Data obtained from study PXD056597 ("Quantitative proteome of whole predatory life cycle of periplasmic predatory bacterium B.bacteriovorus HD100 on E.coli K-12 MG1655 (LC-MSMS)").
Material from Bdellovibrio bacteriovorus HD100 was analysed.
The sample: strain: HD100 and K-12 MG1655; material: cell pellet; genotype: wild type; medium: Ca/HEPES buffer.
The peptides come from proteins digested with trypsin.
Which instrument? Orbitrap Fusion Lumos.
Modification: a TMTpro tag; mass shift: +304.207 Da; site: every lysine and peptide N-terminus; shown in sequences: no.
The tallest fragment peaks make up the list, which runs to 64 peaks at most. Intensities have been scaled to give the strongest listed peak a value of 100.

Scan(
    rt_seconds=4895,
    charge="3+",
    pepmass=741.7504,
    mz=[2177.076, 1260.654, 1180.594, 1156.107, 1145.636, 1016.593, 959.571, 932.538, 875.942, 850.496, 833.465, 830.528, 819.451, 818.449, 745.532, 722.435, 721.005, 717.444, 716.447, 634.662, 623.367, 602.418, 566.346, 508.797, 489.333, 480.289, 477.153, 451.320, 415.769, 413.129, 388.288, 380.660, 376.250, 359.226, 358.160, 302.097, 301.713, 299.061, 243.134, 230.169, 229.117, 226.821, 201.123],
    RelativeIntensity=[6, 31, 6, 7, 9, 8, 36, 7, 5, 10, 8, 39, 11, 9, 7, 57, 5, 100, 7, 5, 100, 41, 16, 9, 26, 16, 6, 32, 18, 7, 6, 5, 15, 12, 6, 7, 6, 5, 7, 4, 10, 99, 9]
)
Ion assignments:
internal ID-CO: 201.123
internal ID: 229.117
internal LE: 243.134
internal GED: 302.097
internal DLE: 358.160
b1: 376.250
y1: 451.320
b2: 489.333
y2: 566.346
b3: 602.418
y3: 623.367
b4: 717.444
y4: 722.435
b5: 830.528
y5-NH3: 833.465
y5: 850.496
b6: 959.571
b7: 1016.593
b8: 1145.636
b9: 1260.654
Top candidate: ALIDLEGEDLQVGDK
ID confidence: 99%
Mods: only the fixed ones | Backbone bonds with an ion: 14 of 14 | Protein: Uncharacterized protein (Bd2533, Q6MK77) | Neutral mass: 2222.229 Da